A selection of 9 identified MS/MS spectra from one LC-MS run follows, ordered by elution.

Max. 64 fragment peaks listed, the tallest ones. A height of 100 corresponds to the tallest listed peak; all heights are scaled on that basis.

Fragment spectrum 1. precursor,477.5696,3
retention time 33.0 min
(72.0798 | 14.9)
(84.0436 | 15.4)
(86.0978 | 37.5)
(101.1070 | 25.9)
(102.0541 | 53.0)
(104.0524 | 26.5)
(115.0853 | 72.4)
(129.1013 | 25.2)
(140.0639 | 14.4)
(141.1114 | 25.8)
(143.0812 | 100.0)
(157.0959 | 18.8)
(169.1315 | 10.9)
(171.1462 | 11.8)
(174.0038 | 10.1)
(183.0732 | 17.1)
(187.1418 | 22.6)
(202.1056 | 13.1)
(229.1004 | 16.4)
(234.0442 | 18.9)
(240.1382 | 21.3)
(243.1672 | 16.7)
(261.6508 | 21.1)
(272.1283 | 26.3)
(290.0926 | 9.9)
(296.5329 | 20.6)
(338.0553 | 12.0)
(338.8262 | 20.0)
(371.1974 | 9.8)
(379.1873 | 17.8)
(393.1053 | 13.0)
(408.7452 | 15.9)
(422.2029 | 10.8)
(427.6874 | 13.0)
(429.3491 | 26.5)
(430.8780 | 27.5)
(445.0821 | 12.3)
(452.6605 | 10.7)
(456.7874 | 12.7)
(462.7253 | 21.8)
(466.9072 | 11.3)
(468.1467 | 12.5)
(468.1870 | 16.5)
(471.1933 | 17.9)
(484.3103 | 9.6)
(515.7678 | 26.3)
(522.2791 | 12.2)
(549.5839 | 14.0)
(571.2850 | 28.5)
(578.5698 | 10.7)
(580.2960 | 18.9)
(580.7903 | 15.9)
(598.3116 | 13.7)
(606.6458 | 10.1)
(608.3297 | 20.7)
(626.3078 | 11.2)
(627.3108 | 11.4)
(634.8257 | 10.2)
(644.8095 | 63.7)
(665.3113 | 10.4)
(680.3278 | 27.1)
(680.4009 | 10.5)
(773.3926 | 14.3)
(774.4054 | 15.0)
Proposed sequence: AAEEEKPAMDALR
Estimated probability: 90%
Could also be: none
Calculated monoisotopic mass: 1429.6871 Da
Error: -0.1 ppm
Peak annotations:
m/z 143.0812: b2
m/z 115.0853: a2
m/z 644.8095: y11++
m/z 102.0541: immonium E
m/z 86.0978: immonium L/I
m/z 571.2850: y10-H2O++
m/z 680.3278: y12++
m/z 104.0524: immonium M
m/z 515.7678: y9++
m/z 101.1070: immonium K
m/z 84.0436: immonium E-H2O
m/z 773.3926: y7

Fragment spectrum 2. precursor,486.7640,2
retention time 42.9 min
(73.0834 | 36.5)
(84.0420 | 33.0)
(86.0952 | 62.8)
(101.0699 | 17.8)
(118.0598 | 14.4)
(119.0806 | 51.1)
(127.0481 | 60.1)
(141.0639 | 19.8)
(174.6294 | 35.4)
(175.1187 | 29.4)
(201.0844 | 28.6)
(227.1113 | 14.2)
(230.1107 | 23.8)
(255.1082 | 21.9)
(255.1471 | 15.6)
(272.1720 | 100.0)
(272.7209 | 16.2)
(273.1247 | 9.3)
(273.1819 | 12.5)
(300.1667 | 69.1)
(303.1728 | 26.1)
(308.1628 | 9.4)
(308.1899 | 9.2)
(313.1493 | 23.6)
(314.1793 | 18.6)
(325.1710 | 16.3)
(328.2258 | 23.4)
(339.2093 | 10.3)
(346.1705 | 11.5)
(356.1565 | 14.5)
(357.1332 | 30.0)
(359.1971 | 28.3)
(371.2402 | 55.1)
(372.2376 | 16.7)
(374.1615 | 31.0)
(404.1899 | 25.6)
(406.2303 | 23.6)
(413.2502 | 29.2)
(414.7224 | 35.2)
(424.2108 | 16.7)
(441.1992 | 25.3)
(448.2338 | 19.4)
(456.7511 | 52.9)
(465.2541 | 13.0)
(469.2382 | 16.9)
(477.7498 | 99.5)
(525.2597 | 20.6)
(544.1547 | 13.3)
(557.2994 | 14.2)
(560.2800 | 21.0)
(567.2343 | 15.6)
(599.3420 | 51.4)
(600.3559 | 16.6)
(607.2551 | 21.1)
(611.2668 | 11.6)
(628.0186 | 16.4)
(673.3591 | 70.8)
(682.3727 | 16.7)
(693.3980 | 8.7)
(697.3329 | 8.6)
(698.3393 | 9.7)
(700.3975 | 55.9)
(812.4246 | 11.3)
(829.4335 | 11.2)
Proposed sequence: IWISNPSR
Estimated probability: 90%
Could also be: none
Calculated monoisotopic mass: 971.5189 Da
Error: -5.6 ppm
Peak annotations:
m/z 272.1720: a2
m/z 477.7498: prec-H2O++
m/z 673.3591: y6
m/z 300.1667: b2
m/z 86.0952: immonium L/I
m/z 175.1187: y1
m/z 413.2502: b3
m/z 359.1971: y3
m/z 560.2800: y5

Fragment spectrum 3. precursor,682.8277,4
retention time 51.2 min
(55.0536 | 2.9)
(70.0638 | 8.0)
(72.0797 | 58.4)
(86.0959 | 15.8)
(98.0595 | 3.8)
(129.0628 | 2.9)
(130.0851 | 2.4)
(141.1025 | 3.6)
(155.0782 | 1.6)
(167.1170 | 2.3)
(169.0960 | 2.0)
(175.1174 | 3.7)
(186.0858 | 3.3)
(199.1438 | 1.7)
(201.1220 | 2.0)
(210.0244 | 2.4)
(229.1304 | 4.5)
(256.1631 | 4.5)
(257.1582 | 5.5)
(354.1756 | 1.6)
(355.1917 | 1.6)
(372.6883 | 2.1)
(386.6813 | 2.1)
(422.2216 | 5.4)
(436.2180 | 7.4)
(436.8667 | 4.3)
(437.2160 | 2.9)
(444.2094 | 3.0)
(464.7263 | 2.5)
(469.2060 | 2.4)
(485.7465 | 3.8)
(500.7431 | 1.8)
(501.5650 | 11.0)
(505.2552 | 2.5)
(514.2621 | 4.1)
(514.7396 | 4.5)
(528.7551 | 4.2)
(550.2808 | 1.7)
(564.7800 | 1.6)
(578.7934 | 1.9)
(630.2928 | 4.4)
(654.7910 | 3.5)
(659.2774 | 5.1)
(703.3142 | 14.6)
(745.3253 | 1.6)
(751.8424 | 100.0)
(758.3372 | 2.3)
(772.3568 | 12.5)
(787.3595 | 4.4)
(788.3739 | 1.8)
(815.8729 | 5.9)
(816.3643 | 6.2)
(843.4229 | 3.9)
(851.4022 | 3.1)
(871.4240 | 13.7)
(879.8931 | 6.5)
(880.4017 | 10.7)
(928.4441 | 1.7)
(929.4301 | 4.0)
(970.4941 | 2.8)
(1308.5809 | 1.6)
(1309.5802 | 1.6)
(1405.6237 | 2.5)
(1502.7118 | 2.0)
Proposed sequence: GDRDSGAIVVGAGAPPPGTHGNDWGPDR
Estimated probability: 90%
Could also be: none
Calculated monoisotopic mass: 2727.2750 Da
Error: +2.5 ppm
Peak annotations:
m/z 751.8424: y14++
m/z 72.0797: immonium V
m/z 86.0959: immonium L/I
m/z 703.3142: y13++
m/z 871.4240: b9
m/z 772.3568: b8
m/z 501.5650: y14+++
m/z 880.4017: y18++ isotope
m/z 70.0638: immonium P
m/z 436.2180: b9++
m/z 879.8931: y18++
m/z 815.8729: y16++
m/z 659.2774: b7
m/z 256.1631: internal VVG
m/z 787.3595: y15++
m/z 630.2928: y5
m/z 436.8667: y12+++
m/z 514.2621: b11++
m/z 929.4301: y19++
m/z 485.7465: b10++
m/z 175.1174: y1
m/z 141.1025: internal AP-CO
m/z 654.7910: y12++
m/z 186.0858: internal GAG
m/z 851.4022: y17++
m/z 970.4941: b10
m/z 505.2552: b11-H2O++
m/z 1405.6237: y13
m/z 469.2060: y13+++
m/z 386.6813: b8++
m/z 169.0960: internal AP
m/z 199.1438: internal VV
m/z 745.3253: y6
m/z 1309.5802: y12 isotope
m/z 1308.5809: y12

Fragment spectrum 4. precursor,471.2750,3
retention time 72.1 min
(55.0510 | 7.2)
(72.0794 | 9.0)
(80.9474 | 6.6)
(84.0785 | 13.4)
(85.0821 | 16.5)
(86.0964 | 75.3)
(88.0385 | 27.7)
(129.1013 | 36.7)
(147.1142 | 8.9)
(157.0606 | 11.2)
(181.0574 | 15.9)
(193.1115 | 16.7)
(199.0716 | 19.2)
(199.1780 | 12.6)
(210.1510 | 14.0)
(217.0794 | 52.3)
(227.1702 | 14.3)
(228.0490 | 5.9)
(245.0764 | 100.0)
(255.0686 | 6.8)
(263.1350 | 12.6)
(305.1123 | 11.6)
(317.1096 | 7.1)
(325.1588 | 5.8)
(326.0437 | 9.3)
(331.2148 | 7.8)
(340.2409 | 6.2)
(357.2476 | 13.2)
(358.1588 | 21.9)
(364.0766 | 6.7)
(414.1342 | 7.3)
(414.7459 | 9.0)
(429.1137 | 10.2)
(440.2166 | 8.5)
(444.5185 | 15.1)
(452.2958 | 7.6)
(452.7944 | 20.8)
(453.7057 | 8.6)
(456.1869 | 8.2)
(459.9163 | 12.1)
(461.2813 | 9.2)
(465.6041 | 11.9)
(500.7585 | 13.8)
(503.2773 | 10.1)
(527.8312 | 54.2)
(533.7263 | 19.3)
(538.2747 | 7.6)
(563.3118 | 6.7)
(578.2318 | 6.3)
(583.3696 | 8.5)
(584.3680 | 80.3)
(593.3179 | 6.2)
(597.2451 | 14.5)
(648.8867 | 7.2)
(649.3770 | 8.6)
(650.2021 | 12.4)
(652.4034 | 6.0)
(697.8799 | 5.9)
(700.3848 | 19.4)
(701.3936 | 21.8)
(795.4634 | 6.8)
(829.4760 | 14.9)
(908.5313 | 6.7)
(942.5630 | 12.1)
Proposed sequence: DEILLKDDLPLK
Estimated probability: 99%
Could also be: none
Calculated monoisotopic mass: 1410.7970 Da
Error: +4.4 ppm
Peak annotations:
m/z 245.0764: b2
m/z 584.3680: y10++
m/z 86.0964: immonium L/I
m/z 527.8312: y9++
m/z 217.0794: a2
m/z 129.1013: y1-H2O
m/z 88.0385: a1
m/z 358.1588: b3
m/z 700.3848: y6
m/z 357.2476: y3
m/z 414.7459: y7++
m/z 147.1142: y1
m/z 648.8867: y11++

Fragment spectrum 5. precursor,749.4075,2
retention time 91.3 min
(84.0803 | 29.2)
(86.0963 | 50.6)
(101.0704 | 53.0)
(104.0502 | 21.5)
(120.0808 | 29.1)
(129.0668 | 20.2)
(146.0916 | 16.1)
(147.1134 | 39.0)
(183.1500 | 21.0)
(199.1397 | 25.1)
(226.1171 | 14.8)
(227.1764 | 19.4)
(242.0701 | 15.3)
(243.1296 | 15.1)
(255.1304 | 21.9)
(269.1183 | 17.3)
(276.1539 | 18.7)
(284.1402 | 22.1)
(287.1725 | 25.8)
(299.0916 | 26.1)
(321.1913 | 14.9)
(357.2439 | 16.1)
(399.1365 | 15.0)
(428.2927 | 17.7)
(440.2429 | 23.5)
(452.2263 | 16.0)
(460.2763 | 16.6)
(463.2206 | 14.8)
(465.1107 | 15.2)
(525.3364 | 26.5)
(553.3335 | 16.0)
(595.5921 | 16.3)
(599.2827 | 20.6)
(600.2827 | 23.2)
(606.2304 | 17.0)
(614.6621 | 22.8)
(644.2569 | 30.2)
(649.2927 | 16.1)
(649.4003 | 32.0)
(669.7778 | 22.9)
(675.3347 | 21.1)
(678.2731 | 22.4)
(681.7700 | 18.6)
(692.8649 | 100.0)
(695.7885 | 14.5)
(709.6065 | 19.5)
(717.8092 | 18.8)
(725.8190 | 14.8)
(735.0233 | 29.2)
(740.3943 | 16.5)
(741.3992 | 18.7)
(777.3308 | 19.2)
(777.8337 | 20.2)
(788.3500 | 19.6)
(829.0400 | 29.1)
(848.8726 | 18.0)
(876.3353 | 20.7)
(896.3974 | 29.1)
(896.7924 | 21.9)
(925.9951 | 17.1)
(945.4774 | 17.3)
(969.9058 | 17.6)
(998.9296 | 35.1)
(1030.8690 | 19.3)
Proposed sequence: LPQTLGEALDALEK
Estimated probability: 90%
Could also be: none
Calculated monoisotopic mass: 1496.8086 Da
Error: -5.5 ppm
Peak annotations:
m/z 692.8649: y13++
m/z 101.0704: immonium Q
m/z 86.0963: immonium L/I
m/z 147.1134: y1
m/z 84.0803: immonium K-NH3
m/z 525.3364: a5
m/z 440.2429: b4
m/z 183.1500: a2
m/z 741.3992: y7-H2O
m/z 276.1539: y2
m/z 945.4774: y9
m/z 460.2763: y4
m/z 740.3943: prec-H2O++
m/z 553.3335: b5
m/z 321.1913: b3-H2O

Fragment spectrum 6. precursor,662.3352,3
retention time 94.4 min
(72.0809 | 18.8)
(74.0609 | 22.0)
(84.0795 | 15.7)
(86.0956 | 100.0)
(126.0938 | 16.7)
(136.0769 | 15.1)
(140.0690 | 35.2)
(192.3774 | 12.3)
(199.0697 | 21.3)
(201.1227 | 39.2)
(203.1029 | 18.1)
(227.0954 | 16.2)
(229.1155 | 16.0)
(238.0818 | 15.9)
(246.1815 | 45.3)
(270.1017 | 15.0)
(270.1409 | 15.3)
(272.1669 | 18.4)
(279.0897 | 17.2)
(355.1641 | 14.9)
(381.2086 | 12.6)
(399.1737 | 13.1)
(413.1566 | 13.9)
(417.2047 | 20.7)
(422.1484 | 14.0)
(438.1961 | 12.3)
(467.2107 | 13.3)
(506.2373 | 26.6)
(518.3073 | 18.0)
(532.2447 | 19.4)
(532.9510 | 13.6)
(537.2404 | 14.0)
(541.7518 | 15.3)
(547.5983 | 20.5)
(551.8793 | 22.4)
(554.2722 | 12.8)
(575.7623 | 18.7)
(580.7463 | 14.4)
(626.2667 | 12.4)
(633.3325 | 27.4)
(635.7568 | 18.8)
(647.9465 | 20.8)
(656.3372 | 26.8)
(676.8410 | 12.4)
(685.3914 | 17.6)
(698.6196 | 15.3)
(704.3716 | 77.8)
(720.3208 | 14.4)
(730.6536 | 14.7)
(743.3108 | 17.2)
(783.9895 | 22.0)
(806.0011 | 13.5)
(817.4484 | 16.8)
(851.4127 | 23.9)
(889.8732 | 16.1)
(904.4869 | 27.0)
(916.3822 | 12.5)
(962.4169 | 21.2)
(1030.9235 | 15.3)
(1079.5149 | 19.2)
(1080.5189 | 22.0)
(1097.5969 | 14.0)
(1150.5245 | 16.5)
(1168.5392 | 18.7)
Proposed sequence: TPEPEPSITESLADVFPR
Estimated probability: 90%
Could also be: none
Calculated monoisotopic mass: 1983.9789 Da
Error: +2.4 ppm
Peak annotations:
m/z 86.0956: immonium L/I
m/z 704.3716: y6
m/z 633.3325: y5
m/z 904.4869: y8
m/z 851.4127: b8
m/z 74.0609: a1
m/z 72.0809: immonium V
m/z 1168.5392: b11
m/z 518.3073: y4
m/z 817.4484: y7
m/z 1150.5245: b11-H2O
m/z 720.3208: b7-H2O

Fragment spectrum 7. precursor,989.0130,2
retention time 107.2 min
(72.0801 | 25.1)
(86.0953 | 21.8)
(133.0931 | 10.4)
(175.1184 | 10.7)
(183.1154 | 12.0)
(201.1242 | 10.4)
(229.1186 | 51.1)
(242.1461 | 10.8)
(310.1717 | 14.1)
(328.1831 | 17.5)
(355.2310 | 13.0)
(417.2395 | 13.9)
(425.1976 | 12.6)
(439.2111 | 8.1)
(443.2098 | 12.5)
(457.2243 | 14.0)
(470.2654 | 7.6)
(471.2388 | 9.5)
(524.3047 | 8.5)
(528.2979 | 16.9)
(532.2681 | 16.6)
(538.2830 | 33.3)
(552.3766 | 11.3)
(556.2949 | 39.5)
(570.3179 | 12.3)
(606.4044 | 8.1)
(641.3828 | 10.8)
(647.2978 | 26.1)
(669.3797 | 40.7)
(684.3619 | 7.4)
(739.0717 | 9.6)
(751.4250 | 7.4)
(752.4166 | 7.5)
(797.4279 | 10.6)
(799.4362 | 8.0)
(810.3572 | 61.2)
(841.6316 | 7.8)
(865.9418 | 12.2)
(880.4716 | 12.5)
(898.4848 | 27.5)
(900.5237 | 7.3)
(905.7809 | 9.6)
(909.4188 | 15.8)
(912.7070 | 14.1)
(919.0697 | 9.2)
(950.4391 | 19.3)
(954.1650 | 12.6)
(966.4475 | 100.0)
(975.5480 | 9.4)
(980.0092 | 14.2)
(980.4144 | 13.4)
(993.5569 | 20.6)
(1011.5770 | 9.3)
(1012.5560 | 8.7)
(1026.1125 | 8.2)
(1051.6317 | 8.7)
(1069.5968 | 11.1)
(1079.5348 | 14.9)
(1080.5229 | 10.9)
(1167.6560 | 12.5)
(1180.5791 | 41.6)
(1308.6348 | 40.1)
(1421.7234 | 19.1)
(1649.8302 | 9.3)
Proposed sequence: EVVDLLQTLGVYDDIER
Estimated probability: 99%
Could also be: none
Calculated monoisotopic mass: 1976.0102 Da
Error: +0.6 ppm
Peak annotations:
m/z 966.4475: y8
m/z 810.3572: y6
m/z 229.1186: b2
m/z 1180.5791: y10
m/z 669.3797: b6
m/z 1308.6348: y11
m/z 556.2949: b5
m/z 538.2830: b5-H2O
m/z 898.4848: b8
m/z 647.2978: y5
m/z 72.0801: immonium V
m/z 86.0953: immonium L/I
m/z 993.5569: b9-H2O
m/z 1421.7234: y12
m/z 328.1831: b3
m/z 528.2979: a5
m/z 532.2681: y4
m/z 909.4188: y7
m/z 1079.5348: y9
m/z 980.0092: prec-H2O++
m/z 310.1717: b3-H2O
m/z 417.2395: y3
m/z 355.2310: internal LLQ
m/z 425.1976: b4-H2O
m/z 443.2098: b4
m/z 1167.6560: b11
m/z 880.4716: b8-H2O
m/z 865.9418: y15-H2O++
m/z 641.3828: a6
m/z 175.1184: y1
m/z 797.4279: b7
m/z 201.1242: a2
m/z 1649.8302: y14
m/z 1011.5770: b9

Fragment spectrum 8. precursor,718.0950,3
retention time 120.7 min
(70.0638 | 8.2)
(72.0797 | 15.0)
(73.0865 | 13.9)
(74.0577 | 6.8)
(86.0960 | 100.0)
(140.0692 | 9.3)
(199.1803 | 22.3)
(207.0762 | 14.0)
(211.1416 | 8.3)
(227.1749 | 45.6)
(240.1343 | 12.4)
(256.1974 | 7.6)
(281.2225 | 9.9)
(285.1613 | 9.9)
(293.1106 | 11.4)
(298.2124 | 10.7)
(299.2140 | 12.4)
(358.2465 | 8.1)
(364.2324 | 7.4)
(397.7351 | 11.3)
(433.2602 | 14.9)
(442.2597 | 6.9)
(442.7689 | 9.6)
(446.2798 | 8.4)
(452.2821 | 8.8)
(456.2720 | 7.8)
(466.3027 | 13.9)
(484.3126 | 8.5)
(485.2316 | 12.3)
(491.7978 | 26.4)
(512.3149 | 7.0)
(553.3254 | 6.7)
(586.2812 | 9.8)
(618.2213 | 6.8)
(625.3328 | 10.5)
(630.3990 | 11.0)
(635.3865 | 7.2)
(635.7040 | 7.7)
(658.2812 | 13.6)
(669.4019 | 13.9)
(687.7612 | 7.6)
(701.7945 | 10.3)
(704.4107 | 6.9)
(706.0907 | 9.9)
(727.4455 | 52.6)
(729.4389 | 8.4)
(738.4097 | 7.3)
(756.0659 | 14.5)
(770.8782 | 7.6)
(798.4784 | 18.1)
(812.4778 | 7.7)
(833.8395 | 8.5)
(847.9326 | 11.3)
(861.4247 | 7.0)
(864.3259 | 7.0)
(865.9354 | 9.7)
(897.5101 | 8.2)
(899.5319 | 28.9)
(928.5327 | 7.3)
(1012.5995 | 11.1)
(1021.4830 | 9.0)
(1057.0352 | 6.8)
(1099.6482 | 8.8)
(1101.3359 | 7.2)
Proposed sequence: LLASVGGLTAVASLTAPLAGLTR
Estimated probability: 99%
Could also be: none
Calculated monoisotopic mass: 2151.2627 Da
Error: +0.2 ppm
Peak annotations:
m/z 86.0960: immonium L/I
m/z 727.4455: y7
m/z 227.1749: b2
m/z 899.5319: y9
m/z 199.1803: a2
m/z 798.4784: y8
m/z 72.0797: immonium V
m/z 466.3027: b5-H2O
m/z 1012.5995: y10
m/z 630.3990: y6
m/z 298.2124: b3
m/z 1099.6482: y11
m/z 484.3126: b5
m/z 446.2798: y4
m/z 70.0638: immonium P
m/z 812.4778: b9
m/z 364.2324: y7++
m/z 635.3865: y13++

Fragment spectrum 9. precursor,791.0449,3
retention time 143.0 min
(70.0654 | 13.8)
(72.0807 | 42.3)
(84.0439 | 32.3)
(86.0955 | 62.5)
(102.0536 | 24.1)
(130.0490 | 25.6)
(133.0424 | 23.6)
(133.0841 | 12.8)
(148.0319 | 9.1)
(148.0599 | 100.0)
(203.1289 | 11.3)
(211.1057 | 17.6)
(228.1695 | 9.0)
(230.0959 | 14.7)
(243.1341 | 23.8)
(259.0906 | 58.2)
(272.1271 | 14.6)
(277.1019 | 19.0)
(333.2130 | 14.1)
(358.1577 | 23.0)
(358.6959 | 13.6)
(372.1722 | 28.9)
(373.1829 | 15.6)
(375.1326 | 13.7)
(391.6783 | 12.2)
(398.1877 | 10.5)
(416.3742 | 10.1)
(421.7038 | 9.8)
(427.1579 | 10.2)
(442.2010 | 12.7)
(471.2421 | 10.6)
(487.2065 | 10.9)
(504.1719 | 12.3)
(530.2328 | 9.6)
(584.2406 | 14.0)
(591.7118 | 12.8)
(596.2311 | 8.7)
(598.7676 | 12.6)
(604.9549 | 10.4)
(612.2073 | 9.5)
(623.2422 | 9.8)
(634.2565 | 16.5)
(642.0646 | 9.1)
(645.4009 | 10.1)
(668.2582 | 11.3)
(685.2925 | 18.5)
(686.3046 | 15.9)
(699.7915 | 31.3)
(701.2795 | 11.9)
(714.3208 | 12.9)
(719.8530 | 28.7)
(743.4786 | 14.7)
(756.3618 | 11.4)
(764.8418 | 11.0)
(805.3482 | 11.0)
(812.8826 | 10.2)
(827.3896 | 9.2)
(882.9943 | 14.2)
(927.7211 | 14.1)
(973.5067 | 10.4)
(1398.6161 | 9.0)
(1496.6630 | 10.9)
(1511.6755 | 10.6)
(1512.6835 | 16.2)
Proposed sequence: ADPWNTPIC[Carbamidomethyl]DVELIIEEVEE
Estimated probability: 90%
Could also be: none
Calculated monoisotopic mass: 2370.0937 Da
Error: +8.1 ppm
Peak annotations:
m/z 148.0599: y1
m/z 86.0955: immonium L/I
m/z 259.0906: y2-H2O
m/z 72.0807: immonium V
m/z 84.0439: immonium E-H2O
m/z 130.0490: y1-H2O
m/z 102.0536: immonium E
m/z 133.0424: immonium C(cam)
m/z 358.1577: y3-H2O
m/z 277.1019: y2
m/z 685.2925: b6
m/z 634.2565: y5
m/z 1512.6835: b13 isotope
m/z 584.2406: b5
m/z 70.0654: immonium P
m/z 375.1326: internal C[Carbamidomethyl]DV
m/z 504.1719: internal C[Carbamidomethyl]DVE
m/z 668.2582: b6-NH3
m/z 487.2065: y4-H2O
m/z 1511.6755: b13
m/z 471.2421: internal IEEV
m/z 973.5067: y8

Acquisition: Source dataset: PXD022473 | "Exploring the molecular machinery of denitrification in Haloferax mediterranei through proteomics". Species: Haloferax mediterranei ATCC 33500. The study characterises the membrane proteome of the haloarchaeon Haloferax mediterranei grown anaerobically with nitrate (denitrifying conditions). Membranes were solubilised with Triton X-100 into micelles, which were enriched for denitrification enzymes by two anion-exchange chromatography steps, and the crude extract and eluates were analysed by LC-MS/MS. Sample details: strain: R-4 (ATCC 33500); material: membrane fraction (detergent micelles); genotype: wild type; treatment: anaerobic with 50 mM nitrate (denitrifying); time: 6 days anaerobic incubation; medium: 20% salt water with 0.5% yeast extract; extract: Triton X-100 solubilised membrane proteins; method: reversed-phase peptide LC, positive ESI QTOF, Auto MS/MS. The protein sample was treated with trypsin for digestion. Fragment ions were generated by CID.